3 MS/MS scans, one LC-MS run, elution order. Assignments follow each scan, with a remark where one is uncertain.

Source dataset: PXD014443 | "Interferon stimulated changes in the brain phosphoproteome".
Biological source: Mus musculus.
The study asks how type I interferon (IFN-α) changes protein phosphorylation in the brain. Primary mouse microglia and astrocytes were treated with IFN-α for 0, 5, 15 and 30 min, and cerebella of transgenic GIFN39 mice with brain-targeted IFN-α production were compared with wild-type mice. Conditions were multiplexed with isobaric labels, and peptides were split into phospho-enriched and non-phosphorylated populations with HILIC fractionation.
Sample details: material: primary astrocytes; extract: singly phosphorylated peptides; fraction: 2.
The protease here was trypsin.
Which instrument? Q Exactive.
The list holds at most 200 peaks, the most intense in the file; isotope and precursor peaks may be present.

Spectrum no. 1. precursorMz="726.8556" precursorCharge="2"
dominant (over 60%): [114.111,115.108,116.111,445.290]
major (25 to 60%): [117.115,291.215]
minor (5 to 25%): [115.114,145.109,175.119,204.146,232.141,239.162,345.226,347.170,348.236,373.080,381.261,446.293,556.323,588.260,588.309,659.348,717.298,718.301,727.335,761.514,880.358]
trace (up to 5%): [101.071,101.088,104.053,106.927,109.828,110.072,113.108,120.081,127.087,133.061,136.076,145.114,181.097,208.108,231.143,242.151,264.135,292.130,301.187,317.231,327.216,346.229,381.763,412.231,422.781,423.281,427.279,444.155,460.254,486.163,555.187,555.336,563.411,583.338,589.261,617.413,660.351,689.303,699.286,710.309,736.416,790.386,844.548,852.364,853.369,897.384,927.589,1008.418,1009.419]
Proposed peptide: [+144.1021]-SIY[+79.9663]EYQPGK[+144.1021]
Reliability: 0.99
Chemical formula: C58[13C]6H98N13[15N]2O21P
Bonds covered: 8 of 8
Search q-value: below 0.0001
Matched peaks:
Imm-Q	101.07
reporter	114.11
reporter	115.11
reporter	115.11
reporter	116.11
reporter	117.12
Imm-Y	136.08
intact tag	145.11
a1	204.15
b1	232.14
YQ-CO internal	264.14
y1	291.22
YQ internal	292.13
a2	317.23
b2-H2O	327.22
b2	345.23
b2 M+1	346.23
y2	348.24
Y[+79.9663]E internal	373.08
y3-H2O	427.28
y3	445.29
y3 M+1	446.29
IY[+79.9663]E internal	486.16
y4-H2O	555.34
y4-NH3	556.32
b3	588.26
b3 M+1	589.26
a4	689.30
b4-H2O	699.29
b4	717.30
b4 M+1	718.30
y5	736.42
a5	852.36
a5 M+1	853.37
b5	880.36
b6	1008.42
b6 M+1	1009.42

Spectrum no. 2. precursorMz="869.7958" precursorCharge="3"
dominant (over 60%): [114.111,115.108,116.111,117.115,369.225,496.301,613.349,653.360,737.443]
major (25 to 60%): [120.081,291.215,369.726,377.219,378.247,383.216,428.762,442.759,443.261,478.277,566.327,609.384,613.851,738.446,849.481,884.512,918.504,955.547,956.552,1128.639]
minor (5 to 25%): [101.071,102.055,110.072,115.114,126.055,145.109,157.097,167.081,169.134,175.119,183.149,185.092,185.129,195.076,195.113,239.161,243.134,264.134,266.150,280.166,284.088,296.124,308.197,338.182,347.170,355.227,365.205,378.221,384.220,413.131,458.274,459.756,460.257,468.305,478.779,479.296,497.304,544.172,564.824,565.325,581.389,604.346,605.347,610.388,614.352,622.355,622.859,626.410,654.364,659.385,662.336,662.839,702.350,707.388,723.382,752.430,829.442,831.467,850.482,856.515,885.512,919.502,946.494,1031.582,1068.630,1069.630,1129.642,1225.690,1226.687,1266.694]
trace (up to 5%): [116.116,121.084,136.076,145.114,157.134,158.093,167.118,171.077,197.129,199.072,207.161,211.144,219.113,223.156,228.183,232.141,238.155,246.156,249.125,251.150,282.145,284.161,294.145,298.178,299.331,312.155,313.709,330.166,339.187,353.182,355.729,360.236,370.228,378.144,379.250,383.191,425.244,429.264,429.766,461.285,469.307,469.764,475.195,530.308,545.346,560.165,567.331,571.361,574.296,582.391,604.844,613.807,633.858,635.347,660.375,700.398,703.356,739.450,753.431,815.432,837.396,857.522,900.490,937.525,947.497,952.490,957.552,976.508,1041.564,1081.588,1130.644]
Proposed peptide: [+144.1021]-THLLQFALESPPIS[+79.9663]PVSSTSK[+144.1021]
Reliability: 0.99
Chemical formula: C109[13C]6H188N27[15N]2O37P
Bonds covered: 17 of 20
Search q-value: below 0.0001
Matched peaks:
Imm-Q	101.07
Imm-E	102.06
Imm-H	110.07
reporter	114.11
reporter	115.11
reporter	115.11
reporter	116.11
reporter	116.12
reporter	117.12
Imm-F	120.08
Imm-F M+1	121.08
intact tag	145.11
SP-CO internal	157.10
AL-CO internal	157.13
SP-H2O internal	167.08
PP-CO internal	167.12
PV-CO internal	169.13
PI-CO internal	183.15
SP internal	185.09
AL internal	185.13
PP internal	195.11
PV internal	197.13
PI internal	211.14
FA internal	219.11
HL-CO internal	223.16
LE internal	243.13
b1	246.16
HL internal	251.15
SPP-H2O internal	264.13
PVS-H2O internal	266.15
SPP internal	282.15
PVS internal	284.16
y1	291.22
PPI internal	308.20
LES-H2O internal	312.16
LES internal	330.17
QFA internal	347.17
y2-H2O	360.24
b2-H2O	365.21
b5(2+)	369.23
b5(2+) M+1	369.73
b5(2+) M+2	370.23
PIS[+79.9663] internal	378.14
y2	378.25
y2 M+1	379.25
b2	383.22
b2 M+1	384.22
y7(2+)	425.24
b6(2+)	442.76
b6(2+) M+1	443.26
y8-H3PO4(2+)	459.76
LQFA internal	460.26
y3-H2O	461.29
a3	468.31
a3 M+1	469.31
b7-NH3(2+)	469.76
PPIS[+79.9663] internal	475.20
b7(2+)	478.28
b7(2+) M+1	478.78
y3	479.30
b3	496.30
b3 M+1	497.30
y10-H3PO4(2+)	564.82
y10-H3PO4(2+) M+1	565.33
y4	566.33
y4 M+1	567.33
a4	581.39
a4 M+1	582.39
b4	609.38
b4 M+1	610.39
y11-H3PO4(2+)	613.35
y10(2+)	613.81
y11-H3PO4(2+) M+1	613.85
y11-H3PO4(2+) M+2	614.35
b10-H2O(2+)	633.86
y5-H2O	635.35
y5	653.36
y5 M+1	654.36
y11(2+)	662.34
y11(2+) M+1	662.84
b5	737.44
b5 M+1	738.45
b5 M+2	739.45
y6	752.43
y6 M+1	753.43
y7-H2O	831.47
y7	849.48
y7 M+1	850.48
a6	856.52
a6 M+1	857.52
b6	884.51
b6 M+1	885.51
y8-H3PO4	918.50
y8-H3PO4 M+1	919.50
b7	955.55
b7 M+1	956.55
b7 M+2	957.55
y9-H3PO4	1031.58
b8	1068.63
b8 M+1	1069.63
y10-H3PO4	1128.64
y10-H3PO4 M+1	1129.64
y10-H3PO4 M+2	1130.64
y11-H3PO4	1225.69
y11-H3PO4 M+1	1226.69
b10-H2O	1266.69

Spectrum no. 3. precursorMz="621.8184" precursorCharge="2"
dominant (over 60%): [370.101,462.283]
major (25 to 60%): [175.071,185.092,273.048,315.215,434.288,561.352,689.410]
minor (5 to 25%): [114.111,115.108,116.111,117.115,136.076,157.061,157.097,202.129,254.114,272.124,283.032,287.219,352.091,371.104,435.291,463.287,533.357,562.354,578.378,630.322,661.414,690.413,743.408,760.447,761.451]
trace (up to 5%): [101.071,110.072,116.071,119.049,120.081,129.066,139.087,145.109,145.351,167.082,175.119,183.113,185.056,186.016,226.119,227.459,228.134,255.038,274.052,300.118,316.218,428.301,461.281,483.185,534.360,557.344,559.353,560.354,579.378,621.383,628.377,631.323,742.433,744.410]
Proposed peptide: [+144.1021]-GLFVQALPS[+79.9663]S
Reliability: 0.65
Lower-ranked matches: [+144.1021]-GLFVQALPSS[+79.9663] (prob. 0.35)
Matched peaks, taking the likeliest candidate:
Imm-Q	101.07
reporter	114.11
reporter	115.11
reporter	116.11
reporter	117.12
Imm-F	120.08
intact tag	145.11
y2-H3PO4	175.07
b1	202.13
VQ internal	228.13
y2-H2O	255.04
y3-H3PO4	272.12
y2	273.05
y2 M+1	274.05
a2	287.22
b2	315.22
b2 M+1	316.22
y3-H2O	352.09
y3	370.10
y3 M+1	371.10
a3	434.29
a3 M+1	435.29
b3	462.28
b3 M+1	463.29
y4	483.19
a4	533.36
a4 M+1	534.36
b4	561.35
b4 M+1	562.35
a5	661.41
b5	689.41
b5 M+1	690.41
b6-H2O	742.43
b6	760.45
b6 M+1	761.45